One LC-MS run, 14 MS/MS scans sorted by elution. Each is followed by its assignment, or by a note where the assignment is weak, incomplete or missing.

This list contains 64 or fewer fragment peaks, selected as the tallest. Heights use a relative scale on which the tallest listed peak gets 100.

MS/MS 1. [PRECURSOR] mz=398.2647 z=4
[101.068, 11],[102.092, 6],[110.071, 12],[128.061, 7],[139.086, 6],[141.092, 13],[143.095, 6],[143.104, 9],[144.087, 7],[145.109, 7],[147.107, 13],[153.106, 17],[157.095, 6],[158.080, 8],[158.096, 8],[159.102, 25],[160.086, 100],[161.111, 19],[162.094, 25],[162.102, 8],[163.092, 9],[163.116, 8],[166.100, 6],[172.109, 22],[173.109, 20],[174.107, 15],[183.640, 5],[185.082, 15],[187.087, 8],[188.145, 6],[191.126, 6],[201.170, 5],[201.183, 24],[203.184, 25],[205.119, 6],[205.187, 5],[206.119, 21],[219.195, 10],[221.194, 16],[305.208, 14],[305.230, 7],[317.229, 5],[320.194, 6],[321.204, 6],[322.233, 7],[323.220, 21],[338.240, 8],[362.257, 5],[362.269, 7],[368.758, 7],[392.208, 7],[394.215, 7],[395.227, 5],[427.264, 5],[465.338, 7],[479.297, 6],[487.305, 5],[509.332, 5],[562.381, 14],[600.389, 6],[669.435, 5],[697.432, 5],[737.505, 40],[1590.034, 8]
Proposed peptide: (+304.21)-K(+304.21)RPLALQR
Reliability: probable
Mods: an iTRAQ 8-plex tag on the N-terminus and an iTRAQ 8-plex tag on K1
Elemental formula: C57[13C]14H128N22[15N]2O16
Calculated monoisotopic mass: 1589.0351 Da
Bond coverage: 4 of 7
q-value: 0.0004
Source protein: U3 small nucleolar RNA-interacting protein 2 (Rrp9, Q91WM3)
Taxon: Mus musculus
Peak assignments: 158.10 y1-NH3; 427.26 y7(2+); 487.31 y4; 600.39 y5; 697.43 y6; 737.51 b1; 1590.03 p

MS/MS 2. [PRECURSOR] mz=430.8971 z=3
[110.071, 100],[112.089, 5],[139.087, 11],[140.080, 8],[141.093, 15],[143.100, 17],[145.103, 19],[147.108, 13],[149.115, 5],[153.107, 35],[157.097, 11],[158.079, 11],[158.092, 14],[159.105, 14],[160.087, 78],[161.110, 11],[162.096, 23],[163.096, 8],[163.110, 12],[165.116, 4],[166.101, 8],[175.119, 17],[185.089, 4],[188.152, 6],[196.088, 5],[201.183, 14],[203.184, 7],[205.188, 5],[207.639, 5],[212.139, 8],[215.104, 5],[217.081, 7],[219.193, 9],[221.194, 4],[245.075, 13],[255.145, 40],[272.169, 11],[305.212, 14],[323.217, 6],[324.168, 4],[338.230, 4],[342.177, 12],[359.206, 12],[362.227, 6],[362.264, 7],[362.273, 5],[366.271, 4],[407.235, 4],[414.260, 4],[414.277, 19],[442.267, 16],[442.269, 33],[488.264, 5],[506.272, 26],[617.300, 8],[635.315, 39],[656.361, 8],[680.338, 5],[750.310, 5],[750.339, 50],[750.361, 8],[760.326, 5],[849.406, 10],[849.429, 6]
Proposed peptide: (+304.21)-HVDEFSPR
Reliability: confident
Mods: an iTRAQ 8-plex tag on the N-terminus
Elemental formula: C50[13C]7H87N16[15N]O17
Calculated monoisotopic mass: 1289.6671 Da
Bond coverage: 7 of 7
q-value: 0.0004
Source protein: DNA replication licensing factor MCM6 (Mcm6, P97311)
Taxon: Mus musculus
Peak assignments: 110.07 H immonium; 158.09 y1-NH3; 175.12 y1; 217.08 internal DE-CO; 245.08 internal DE; 255.15 y2-NH3; 272.17 y2; 305.21 cleaved tag; 342.18 y3-NH3; 359.21 y3; 414.28 a1; 442.27 b1; 488.26 y4-H2O; 506.27 y4; 617.30 y5-H2O; 635.32 y5; 656.36 b3; 750.34 y6; 849.41 y7

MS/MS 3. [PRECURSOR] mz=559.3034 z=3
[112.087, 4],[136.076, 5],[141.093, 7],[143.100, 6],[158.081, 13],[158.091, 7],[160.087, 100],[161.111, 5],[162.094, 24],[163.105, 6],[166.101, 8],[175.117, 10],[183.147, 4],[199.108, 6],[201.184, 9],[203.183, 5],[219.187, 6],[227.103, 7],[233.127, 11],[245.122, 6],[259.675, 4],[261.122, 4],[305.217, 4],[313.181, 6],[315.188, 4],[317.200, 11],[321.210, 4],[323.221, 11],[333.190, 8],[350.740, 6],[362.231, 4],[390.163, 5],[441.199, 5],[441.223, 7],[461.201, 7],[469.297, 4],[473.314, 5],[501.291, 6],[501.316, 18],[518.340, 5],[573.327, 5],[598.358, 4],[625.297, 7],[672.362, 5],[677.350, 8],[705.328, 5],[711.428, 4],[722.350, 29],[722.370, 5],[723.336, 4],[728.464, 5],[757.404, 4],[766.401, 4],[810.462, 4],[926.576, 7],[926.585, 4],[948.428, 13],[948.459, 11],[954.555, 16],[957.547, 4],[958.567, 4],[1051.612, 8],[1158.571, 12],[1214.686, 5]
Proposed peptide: (+304.21)-GRPLPEPYEASR
Reliability: confident
Mods: an iTRAQ 8-plex tag on the N-terminus
Elemental formula: C67[13C]7H118N21[15N]O22
Calculated monoisotopic mass: 1674.8996 Da
Bond coverage: 8 of 11
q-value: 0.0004
Source protein: Lethal(2) giant larvae protein homolog 1 (Llgl1, Q80Y17)
Taxon: Mus musculus
Peak assignments: 112.09 R-NH3 immonium; 136.08 Y immonium; 158.09 y1-NH3; 175.12 y1; 245.12 y2-NH3; 259.68 b2(2+); 333.19 y3; 362.23 b1; 390.16 internal EPY; 461.20 internal PYEA; 501.32 b2-NH3; 518.34 b2; 598.36 b3-NH3; 625.30 y5; 672.36 b9(2+); 705.33 y6-NH3; 711.43 b4-NH3; 722.35 y6; 728.46 b4; 948.43 y8; 954.56 b6; 1051.61 b7; 1158.57 y10; 1214.69 b8

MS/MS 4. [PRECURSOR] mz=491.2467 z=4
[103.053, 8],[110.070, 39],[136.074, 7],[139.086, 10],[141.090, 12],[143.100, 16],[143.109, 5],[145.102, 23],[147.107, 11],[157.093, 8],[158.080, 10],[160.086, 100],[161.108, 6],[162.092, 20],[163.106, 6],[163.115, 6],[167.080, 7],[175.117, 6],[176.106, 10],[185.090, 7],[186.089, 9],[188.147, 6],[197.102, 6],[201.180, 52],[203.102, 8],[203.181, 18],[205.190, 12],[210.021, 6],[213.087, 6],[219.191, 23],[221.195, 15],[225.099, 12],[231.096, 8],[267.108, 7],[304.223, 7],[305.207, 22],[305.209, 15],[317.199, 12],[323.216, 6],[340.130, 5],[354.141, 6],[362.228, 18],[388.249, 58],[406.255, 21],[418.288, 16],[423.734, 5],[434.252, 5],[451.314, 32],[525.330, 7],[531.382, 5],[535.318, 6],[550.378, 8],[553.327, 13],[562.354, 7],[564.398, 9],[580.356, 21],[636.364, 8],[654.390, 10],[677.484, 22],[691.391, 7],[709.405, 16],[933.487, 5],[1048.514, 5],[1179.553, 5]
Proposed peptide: (+304.21)-TFTEMDSHEEK(+304.21)
Reliability: confident
Mods: an iTRAQ 8-plex tag on the N-terminus and an iTRAQ 8-plex tag on K11
Elemental formula: C70[13C]14H132N20[15N]2O29S
Calculated monoisotopic mass: 1960.9662 Da
Bond coverage: 9 of 10
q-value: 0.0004
Source protein: Coatomer subunit delta (Arcn1, Q5XJY5)
Taxon: Mus musculus
Peak assignments: 110.07 H immonium; 305.21 cleaved tag; 406.26 b1; 423.73 y4(2+); 451.31 y1; 525.33 a2; 535.32 b2-H2O; 553.33 b2; 562.35 y2-H2O; 580.36 y2; 636.36 b3-H2O; 691.39 y3-H2O; 709.41 y3; 933.49 y5; 1048.51 y6; 1179.55 y7

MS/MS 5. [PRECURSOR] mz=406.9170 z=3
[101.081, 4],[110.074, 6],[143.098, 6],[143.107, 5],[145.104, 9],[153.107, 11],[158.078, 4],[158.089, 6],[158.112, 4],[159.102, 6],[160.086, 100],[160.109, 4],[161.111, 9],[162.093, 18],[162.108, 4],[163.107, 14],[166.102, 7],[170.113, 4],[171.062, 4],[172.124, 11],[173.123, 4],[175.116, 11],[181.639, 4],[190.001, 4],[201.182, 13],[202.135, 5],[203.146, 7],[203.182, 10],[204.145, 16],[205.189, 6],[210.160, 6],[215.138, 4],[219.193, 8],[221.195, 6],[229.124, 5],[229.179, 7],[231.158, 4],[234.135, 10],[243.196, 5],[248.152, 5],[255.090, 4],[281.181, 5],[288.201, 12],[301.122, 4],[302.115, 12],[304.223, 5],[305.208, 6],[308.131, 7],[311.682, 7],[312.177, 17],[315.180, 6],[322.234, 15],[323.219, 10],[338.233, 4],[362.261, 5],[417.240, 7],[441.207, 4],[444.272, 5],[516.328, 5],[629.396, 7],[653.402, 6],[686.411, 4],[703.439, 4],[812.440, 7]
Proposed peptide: (+304.21)-RELVELR
Reliability: probable
Mods: an iTRAQ 8-plex tag on the N-terminus
Elemental formula: C46[13C]7H95N16[15N]O15
Calculated monoisotopic mass: 1217.7399 Da
Bond coverage: 6 of 6
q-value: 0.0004
Source protein: TFG protein (Tfg, Q9Z1A1)
Taxon: Mus musculus
Peak assignments: 158.09 y1-NH3; 175.12 y1; 231.16 b1(2+); 288.20 y2; 305.21 cleaved tag; 417.24 y3; 629.40 y5; 686.41 b3-NH3; 703.44 b3

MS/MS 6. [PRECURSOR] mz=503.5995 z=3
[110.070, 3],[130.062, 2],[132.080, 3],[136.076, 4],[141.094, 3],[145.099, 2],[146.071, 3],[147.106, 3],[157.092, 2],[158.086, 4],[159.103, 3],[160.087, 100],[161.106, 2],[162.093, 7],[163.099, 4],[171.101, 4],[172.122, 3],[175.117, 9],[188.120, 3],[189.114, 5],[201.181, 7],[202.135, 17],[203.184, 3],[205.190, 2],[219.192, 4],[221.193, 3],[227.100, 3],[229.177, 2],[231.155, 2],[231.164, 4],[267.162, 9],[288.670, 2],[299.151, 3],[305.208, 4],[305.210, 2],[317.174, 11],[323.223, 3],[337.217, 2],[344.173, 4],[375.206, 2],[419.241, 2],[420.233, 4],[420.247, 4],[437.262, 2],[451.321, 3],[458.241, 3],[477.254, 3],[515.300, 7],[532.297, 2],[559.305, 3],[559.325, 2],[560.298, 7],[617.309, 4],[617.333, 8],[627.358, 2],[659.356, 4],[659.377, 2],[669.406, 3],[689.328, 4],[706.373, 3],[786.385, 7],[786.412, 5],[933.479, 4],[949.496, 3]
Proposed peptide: (+304.21)-DRFPEAQWR
Reliability: probable
Mods: an iTRAQ 8-plex tag on the N-terminus
Elemental formula: C61[13C]7H101N20[15N]O18
Calculated monoisotopic mass: 1507.7839 Da
Bond coverage: 6 of 8
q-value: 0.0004
Source protein: Conserved oligomeric Golgi complex subunit 8 (Cog8, Q9JJA2)
Taxon: Mus musculus
Peak assignments: 175.12 y1; 288.67 b2(2+); 305.21 cleaved tag; 344.17 y2-NH3; 420.23 b1; 559.31 b2-NH3; 560.30 y4; 689.33 y5; 706.37 b3-NH3; 786.39 y6; 949.50 b5

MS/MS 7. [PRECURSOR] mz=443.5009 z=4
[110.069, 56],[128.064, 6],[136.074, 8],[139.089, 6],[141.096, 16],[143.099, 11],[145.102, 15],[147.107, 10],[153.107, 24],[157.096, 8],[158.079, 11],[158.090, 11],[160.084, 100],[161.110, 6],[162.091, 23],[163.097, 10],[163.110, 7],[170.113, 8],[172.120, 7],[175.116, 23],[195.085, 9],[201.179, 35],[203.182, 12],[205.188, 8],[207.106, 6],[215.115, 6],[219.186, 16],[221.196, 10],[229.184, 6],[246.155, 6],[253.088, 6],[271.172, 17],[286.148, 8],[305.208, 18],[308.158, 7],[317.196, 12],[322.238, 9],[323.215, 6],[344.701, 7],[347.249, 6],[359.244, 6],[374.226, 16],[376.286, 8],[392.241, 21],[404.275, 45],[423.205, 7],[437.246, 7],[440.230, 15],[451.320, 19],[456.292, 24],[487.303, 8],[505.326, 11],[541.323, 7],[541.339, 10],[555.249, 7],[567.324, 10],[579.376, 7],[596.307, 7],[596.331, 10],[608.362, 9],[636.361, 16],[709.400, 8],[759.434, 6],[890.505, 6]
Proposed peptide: (+304.21)-VHFANQSVQPLAR
Reliability: confident
Mods: an iTRAQ 8-plex tag on the N-terminus
Elemental formula: C72[13C]7H127N24[15N]O21
Calculated monoisotopic mass: 1769.9844 Da
Bond coverage: 8 of 12
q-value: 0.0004
Source protein: Cilia- and flagella-associated protein 36 (Cfap36, Q8C6E0)
Taxon: Mus musculus
Peak assignments: 110.07 H immonium; 158.09 y1-NH3; 175.12 y1; 246.16 y2; 271.17 b2(2+); 305.21 cleaved tag; 359.24 y3; 376.29 a1; 404.28 b1; 437.25 b5(2+); 456.29 y4; 541.34 b2; 567.32 y5-NH3; 759.43 b4

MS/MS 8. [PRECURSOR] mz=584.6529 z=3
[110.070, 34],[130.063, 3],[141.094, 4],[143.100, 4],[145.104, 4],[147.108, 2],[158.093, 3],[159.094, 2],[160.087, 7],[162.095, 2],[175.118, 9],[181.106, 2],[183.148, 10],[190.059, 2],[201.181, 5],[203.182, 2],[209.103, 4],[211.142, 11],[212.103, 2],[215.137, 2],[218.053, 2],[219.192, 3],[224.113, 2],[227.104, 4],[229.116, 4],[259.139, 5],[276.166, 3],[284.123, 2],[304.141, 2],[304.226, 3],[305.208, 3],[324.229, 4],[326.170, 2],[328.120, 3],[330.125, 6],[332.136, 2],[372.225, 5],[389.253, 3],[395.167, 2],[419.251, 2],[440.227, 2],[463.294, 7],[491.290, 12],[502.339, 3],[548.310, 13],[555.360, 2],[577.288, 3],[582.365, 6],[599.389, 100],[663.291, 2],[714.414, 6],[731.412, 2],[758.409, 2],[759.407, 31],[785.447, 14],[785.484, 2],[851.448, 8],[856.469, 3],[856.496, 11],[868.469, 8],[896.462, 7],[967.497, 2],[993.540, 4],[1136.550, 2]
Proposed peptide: (+304.21)-WGPNHAADPIITR
Reliability: confident
Mods: an iTRAQ 8-plex tag on the N-terminus
Elemental formula: C72[13C]7H122N23[15N]O21
Calculated monoisotopic mass: 1750.9422 Da
Bond coverage: 11 of 12
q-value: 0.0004
Source protein: ADP-ribose pyrophosphatase, mitochondrial (Nudt9, Q8BVU5)
Taxon: Mus musculus
Peak assignments: 110.07 H immonium; 158.09 y1-NH3; 159.09 W immonium; 175.12 y1; 181.11 internal HA-CO; 183.15 internal PI-CO; 209.10 internal HA; 211.14 internal PI; 212.10 internal PN; 215.14 internal IT; 259.14 y2-NH3; 276.17 y2; 284.12 internal ADP; 324.23 internal PII; 326.17 internal DPI; 372.23 y3-NH3; 389.25 y3; 395.17 internal HAAD; 440.23 b5-NH3(2+); 463.29 a1; 491.29 b1; 502.34 y4; 548.31 b2; 577.29 b8(2+); 582.37 y5-NH3; 599.39 y5; 714.41 y6; 731.41 a4; 759.41 b4; 785.45 y7; 856.50 y8; 868.47 a5; 896.46 b5; 967.50 b6; 993.54 y9; 1136.55 b8-NH3

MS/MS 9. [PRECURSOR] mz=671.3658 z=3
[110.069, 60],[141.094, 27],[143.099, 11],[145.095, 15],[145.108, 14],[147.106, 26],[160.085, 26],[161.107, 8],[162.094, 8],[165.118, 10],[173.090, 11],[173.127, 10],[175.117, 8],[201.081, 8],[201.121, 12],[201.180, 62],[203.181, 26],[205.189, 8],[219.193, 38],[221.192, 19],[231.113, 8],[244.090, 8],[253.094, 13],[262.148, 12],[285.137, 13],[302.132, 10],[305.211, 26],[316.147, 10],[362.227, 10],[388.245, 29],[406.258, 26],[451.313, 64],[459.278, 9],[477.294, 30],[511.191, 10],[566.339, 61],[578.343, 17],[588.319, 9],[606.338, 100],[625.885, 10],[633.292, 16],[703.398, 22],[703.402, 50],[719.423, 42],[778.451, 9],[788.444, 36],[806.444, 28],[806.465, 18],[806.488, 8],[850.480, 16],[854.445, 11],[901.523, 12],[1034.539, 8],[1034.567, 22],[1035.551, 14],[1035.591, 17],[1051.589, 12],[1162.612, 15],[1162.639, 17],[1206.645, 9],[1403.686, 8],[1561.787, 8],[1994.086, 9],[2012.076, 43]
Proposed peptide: (+304.21)-TAELSLDQFHDK(+304.21)
Reliability: confident
Mods: an iTRAQ 8-plex tag on the N-terminus and an iTRAQ 8-plex tag on K12
Elemental formula: C75[13C]14H142N22[15N]2O28
Calculated monoisotopic mass: 2011.0836 Da
Bond coverage: 10 of 11
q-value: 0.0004
Source protein: Calnexin (Canx, P35564)
Taxon: Mus musculus
Peak assignments: 110.07 H immonium; 173.13 internal LS-CO; 201.12 internal LS; 253.09 internal HD; 285.14 internal FH; 305.21 cleaved tag; 406.26 b1; 451.31 y1; 459.28 b2-H2O; 477.29 b2; 566.34 y2; 578.34 a3; 588.32 b3-H2O; 606.34 b3; 703.40 y3; 719.42 b4; 788.44 b5-H2O; 806.47 b5; 850.48 y4; 901.52 b6-H2O; 1034.57 b7; 1162.64 b8; 1206.65 y7; 1561.79 b11; 2012.08 p

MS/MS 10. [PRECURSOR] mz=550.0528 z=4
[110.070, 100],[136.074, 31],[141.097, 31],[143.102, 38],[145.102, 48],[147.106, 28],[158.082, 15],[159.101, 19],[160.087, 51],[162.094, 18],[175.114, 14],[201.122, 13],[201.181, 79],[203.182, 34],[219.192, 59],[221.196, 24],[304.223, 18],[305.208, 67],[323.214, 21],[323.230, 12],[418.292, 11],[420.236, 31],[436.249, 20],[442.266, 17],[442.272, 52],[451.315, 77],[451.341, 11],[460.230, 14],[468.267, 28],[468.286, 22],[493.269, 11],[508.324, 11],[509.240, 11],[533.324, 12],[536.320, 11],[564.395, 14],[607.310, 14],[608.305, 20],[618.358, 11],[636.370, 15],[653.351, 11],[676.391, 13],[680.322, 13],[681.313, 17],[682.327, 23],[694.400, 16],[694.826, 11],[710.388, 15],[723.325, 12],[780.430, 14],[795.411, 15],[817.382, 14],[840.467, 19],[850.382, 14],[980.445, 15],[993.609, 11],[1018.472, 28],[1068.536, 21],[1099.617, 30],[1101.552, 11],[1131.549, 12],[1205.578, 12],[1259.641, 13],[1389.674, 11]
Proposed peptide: (+304.21)-YQGTAENHLIDSIK(+304.21)
Reliability: probable
Mods: an iTRAQ 8-plex tag on the N-terminus and an iTRAQ 8-plex tag on K14
Elemental formula: C83[13C]14H157N25[15N]2O30
Calculated monoisotopic mass: 2196.2000 Da
Bond coverage: 6 of 13
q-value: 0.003
Source protein: Ras-related protein Rab-7b (Rab7b, Q8VEA8)
Taxon: Mus musculus
Peak assignments: 110.07 H immonium; 136.07 Y immonium; 451.32 y1; 468.27 b1; 564.40 y2; 653.35 b3; 1068.54 b7; 1205.58 b8

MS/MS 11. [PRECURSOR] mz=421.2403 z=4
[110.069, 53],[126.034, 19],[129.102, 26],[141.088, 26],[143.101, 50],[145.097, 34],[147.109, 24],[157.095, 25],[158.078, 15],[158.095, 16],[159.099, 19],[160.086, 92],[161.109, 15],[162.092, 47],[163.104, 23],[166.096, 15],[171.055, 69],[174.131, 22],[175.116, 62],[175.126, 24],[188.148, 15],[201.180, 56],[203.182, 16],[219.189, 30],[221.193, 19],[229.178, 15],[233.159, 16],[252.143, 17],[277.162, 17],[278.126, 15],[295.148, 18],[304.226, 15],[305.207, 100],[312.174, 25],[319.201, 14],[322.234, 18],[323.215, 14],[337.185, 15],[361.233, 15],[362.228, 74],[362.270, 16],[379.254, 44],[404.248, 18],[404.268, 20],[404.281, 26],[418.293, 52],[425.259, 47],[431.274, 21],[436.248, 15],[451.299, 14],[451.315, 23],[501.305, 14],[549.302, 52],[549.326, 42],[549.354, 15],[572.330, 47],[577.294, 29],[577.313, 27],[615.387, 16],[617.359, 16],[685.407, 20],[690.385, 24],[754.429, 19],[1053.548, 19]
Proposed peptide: (+304.21)-INPPAMHSILER
Reliability: likely
Peak assignments: 110.07 H immonium; 158.10 y1-NH3; 175.12 y1; 252.14 y6(3+); 418.29 b1; 617.36 y5; 754.43 y6; 1053.55 y9

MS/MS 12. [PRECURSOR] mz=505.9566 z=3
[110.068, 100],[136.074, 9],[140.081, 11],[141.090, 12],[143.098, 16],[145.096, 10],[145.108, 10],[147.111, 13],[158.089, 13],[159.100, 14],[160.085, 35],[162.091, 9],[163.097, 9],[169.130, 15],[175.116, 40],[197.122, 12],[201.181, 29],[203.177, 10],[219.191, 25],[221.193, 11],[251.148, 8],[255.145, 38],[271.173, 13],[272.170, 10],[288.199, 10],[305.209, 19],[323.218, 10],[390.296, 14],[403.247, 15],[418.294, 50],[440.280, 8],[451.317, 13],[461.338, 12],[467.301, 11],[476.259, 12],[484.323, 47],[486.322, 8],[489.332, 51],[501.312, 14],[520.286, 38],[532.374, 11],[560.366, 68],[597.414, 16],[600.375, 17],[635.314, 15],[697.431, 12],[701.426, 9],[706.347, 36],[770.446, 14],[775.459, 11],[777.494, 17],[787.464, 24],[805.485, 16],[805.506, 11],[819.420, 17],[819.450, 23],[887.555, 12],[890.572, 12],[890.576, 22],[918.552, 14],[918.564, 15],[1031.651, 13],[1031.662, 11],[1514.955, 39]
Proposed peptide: (+304.21)-IAAHLADFTPR
Reliability: confident
Mods: an iTRAQ 8-plex tag on the N-terminus
Elemental formula: C62[13C]7H110N19[15N]O18
Calculated monoisotopic mass: 1514.8512 Da
Bond coverage: 9 of 10
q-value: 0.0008
Source protein: DnaJ heat shock protein family (Hsp40) member C13 (Dnajc13, D4AFX7)
Taxon: Mus musculus
Peak assignments: 175.12 y1; 255.15 y2-NH3; 272.17 y2; 305.21 cleaved tag; 390.30 a1; 418.29 b1; 461.34 a2; 489.33 b2; 520.29 y4; 532.37 a3; 560.37 b3; 635.31 y5; 697.43 b4; 706.35 y6

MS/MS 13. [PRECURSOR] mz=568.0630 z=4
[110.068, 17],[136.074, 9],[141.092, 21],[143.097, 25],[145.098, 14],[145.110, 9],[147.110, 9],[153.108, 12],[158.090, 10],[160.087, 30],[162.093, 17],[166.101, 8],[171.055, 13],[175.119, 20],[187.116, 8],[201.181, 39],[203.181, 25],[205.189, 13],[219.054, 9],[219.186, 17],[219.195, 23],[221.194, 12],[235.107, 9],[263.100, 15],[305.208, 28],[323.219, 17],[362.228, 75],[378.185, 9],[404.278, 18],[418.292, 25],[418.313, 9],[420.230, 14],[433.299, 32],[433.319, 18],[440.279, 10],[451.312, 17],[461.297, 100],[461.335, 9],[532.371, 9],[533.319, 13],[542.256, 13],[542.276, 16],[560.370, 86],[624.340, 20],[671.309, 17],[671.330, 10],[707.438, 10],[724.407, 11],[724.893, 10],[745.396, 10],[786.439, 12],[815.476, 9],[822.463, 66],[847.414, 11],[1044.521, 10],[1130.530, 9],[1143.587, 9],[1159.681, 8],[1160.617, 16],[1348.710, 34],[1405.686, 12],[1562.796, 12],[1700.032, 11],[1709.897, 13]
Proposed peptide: (+304.21)-GVVFDVTSGK(+304.21)EFYGR
Reliability: confident
Mods: an iTRAQ 8-plex tag on the N-terminus and an iTRAQ 8-plex tag on K10
Elemental formula: C90[13C]14H161N25[15N]2O29
Calculated monoisotopic mass: 2268.2364 Da
Bond coverage: 11 of 14
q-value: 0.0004
Source protein: Neudesin (Nenf, Q9CQ45)
Taxon: Mus musculus
Peak assignments: 136.07 Y immonium; 158.09 y1-NH3; 175.12 y1; 235.11 internal FD-CO; 263.10 internal FD; 362.23 b1; 378.19 y3-NH3; 461.30 b2; 532.37 a3; 542.28 y4; 560.37 b3; 624.34 y8(2+); 671.31 y5; 707.44 b4; 724.41 y10(2+); 822.46 b5; 1160.62 y7; 1348.71 y9; 1562.80 y11; 1709.90 y12

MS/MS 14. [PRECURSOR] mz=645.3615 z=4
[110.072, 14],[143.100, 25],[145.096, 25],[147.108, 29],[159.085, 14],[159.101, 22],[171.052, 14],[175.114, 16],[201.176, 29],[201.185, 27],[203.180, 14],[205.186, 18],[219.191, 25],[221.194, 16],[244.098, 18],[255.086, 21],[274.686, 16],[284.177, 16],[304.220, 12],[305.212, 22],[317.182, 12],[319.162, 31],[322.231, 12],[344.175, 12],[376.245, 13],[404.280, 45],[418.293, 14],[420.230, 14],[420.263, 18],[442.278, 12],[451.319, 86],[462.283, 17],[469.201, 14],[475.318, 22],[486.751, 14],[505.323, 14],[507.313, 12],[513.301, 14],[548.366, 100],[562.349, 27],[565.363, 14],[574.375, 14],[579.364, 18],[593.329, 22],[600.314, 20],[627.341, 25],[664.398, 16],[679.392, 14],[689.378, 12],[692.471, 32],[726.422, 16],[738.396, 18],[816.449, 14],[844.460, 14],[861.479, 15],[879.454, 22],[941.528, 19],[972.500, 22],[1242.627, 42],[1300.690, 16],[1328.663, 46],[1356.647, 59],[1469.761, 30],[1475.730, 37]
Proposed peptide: (+304.21)-DLSSHQLNEFLAQVLQK(+304.21)
Reliability: probable
Mods: an iTRAQ 8-plex tag on the N-terminus and an iTRAQ 8-plex tag on K17
Elemental formula: C101[13C]14H188N30[15N]2O34
Calculated monoisotopic mass: 2577.4376 Da
Bond coverage: 7 of 16
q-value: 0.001
Source protein: Leukotriene A-4 hydrolase (Lta4h, P24527)
Taxon: Mus musculus
Peak assignments: 110.07 H immonium; 305.21 cleaved tag; 420.23 b1; 451.32 y1; 486.75 b6(2+); 505.32 a2; 562.35 y2-NH3; 579.36 y2; 600.31 b8(2+); 689.38 b4-H2O; 972.50 b6; 1328.66 b9; 1475.73 b10

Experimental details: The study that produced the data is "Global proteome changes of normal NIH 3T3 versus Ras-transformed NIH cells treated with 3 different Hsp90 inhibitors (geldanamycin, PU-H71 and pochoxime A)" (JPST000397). Organism of origin: Mus musculus. Conditions of this sample: material: cultured fibroblast cells; time: 24 h treatment; medium: DMEM with 10% fetal bovine serum; mixed in run: normal NIH-3T3 and Ras-transformed NIH-3T3 cells treated with vehicle (DMSO), geldanamycin, PU-H71 or pochoxime A. The digest was prepared with trypsin. Instrument | TripleTOF 5600.